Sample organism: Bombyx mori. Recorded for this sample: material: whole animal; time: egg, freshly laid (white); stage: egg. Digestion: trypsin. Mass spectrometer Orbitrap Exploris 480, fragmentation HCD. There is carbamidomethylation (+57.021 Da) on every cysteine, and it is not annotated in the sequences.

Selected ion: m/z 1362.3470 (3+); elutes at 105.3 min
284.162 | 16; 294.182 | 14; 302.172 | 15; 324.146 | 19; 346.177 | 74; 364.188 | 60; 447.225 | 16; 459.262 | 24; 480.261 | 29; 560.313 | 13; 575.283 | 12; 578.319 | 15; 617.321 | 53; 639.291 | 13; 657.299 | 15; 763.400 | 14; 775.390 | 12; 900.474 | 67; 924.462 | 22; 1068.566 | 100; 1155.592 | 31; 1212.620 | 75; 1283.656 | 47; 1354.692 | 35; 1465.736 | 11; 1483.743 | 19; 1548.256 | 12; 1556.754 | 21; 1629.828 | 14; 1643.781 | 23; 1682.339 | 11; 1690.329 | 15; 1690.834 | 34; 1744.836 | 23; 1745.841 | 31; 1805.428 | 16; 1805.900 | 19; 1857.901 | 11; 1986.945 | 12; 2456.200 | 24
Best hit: YLSITQGPLPSYAHTPGTTIELTCEAAGSPAPSVHWFK
Posterior probability: 0.99
Formula: C186H278N46O56S | Theoretical neutral mass: 4084.0041 Da | Error: +3.7 ppm | Matched intensity: 85% | Bond coverage: 19 of 37 | Species: Bombyx mori | Observed mass: 4084.019 Da | Order taken from the database: Y1-S3, I4-T5, P8-L9, P10-T15, P16-I20, L22-T23, P30-A31, P32-V34, F37-K38
Annotated peaks: 284.162 internal PSV | 294.182 y2 | 302.172 internal SIT | 324.146 internal HW | 346.177 b3-H2O | 364.188 b3 | 459.262 b4-H2O | 480.261 y3 | 560.313 b5-H2O | 578.319 b5 | 617.321 y4 | 657.299 internal PSYAHT | 763.400 b7 | 900.474 y7 | 1068.566 y9 | 1155.592 y10 | 1212.620 y11 | 1283.656 y12 | 1354.692 y13 | 1483.743 y14 | 1556.754 y29(2+) | 1629.828 b15 | 1643.781 y15 | 1690.329 y32(2+) | 1690.834 y32(2+) iso1 | 1745.841 y33-NH3(2+) | 1857.901 y17 | 1986.945 y18 | 2456.200 y23